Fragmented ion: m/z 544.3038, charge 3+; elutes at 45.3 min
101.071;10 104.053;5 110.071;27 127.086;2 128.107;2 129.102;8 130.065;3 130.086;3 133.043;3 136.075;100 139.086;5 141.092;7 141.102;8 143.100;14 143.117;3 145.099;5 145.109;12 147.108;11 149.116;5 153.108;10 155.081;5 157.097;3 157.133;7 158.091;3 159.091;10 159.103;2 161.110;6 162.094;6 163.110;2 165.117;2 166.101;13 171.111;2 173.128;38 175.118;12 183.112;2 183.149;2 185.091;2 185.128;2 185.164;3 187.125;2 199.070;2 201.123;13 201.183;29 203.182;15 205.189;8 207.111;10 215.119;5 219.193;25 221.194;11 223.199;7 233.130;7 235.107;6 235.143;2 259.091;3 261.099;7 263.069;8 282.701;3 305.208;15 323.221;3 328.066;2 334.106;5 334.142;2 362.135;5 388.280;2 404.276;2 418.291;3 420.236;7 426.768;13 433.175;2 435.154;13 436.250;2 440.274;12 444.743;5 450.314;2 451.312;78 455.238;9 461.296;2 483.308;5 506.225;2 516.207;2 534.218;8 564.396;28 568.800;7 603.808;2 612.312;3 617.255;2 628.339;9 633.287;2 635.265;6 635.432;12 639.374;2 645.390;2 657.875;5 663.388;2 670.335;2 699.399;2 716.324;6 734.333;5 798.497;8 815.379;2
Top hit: TVTAM(+15.99)DVVYALK(+304.21)
Assignment confidence: confident
Modifications: oxidation on M5 and an iTRAQ 8-plex tag on K12
Calculated monoisotopic mass: 1629.8954 Da
Precursor error: -3.6 ppm
Bonds covered: 7 of 11
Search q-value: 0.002
Residues the ladder does not order: T1-V2, T3-D6
Assignments:
  136.075 imm Y
  451.312 y(1)
  173.128 a(2)
  564.396 y(2)
  305.208 whole tag
  201.123 b(2)
  635.432 y(3)
  798.497 y(4)
  635.265 b(6)
  716.324 b(7)-H2O
  362.135 internal-M(+15.99)DV
  334.106 internal-AM(+15.99)D
  734.333 b(7)
  104.053 imm M
  282.701 y(2)^2
  183.112 b(2)-H2O
  617.255 b(6)-H2O
  815.379 b(8)-H2O
  670.335 b(7)-CH4SO

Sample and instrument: Protein digestion was performed with trypsin. Data were collected on Q Exactive.